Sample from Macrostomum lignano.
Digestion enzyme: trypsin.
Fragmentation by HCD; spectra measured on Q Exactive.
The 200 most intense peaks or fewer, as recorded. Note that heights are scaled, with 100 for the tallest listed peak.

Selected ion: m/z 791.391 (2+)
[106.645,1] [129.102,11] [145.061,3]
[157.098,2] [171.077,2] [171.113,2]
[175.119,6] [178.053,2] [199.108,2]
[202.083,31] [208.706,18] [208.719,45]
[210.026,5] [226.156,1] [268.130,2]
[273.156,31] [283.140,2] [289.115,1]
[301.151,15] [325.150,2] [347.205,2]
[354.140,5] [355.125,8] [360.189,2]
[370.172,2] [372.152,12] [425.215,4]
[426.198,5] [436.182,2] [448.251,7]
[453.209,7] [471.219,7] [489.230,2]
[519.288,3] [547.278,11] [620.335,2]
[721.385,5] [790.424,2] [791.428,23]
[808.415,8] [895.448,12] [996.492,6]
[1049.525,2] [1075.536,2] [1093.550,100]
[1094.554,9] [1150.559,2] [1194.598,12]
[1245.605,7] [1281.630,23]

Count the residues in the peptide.
17 amino acid residues.

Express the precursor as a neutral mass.
1580.767 Da, the result of (m/z minus 1.00728) times 2.

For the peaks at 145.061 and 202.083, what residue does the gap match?
A residue mass of 57.021, that of glycine (G), matches the observed gap of 57.022.

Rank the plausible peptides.
SGGVSTPTSSTTATATR
Assignment confidence: 99%

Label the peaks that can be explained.
175.119: y1, 347.205: y3, 448.251: y4, 519.288: y5, 620.335: y6, 721.385: y7, 808.415: y8, 895.448: y9, 996.492: y10, 1093.550: y11, 547.278: y11^2+, 1194.598: y12, 1281.630: y13, 145.061: b2, 202.083: b3, 301.151: b4, 489.230: b6, 1075.536: y11-H2O, 283.140: b4-H2O, 370.172: b5-H2O, 471.219: b6-H2O, 273.156: a4, 129.102: internal-GV-CO, 157.098: internal-GV, 171.113: internal-TP-CO, 199.108: internal-TP, 1094.554: y11 isotope

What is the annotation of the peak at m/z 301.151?
Ion: b4. m/z: 301.151. Corresponds to the first 4 residues (SGGV), charge 1+.

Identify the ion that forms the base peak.
m/z 1093.550, ion y11, the last 11 residues (PTSSTTATATR), charge 1+.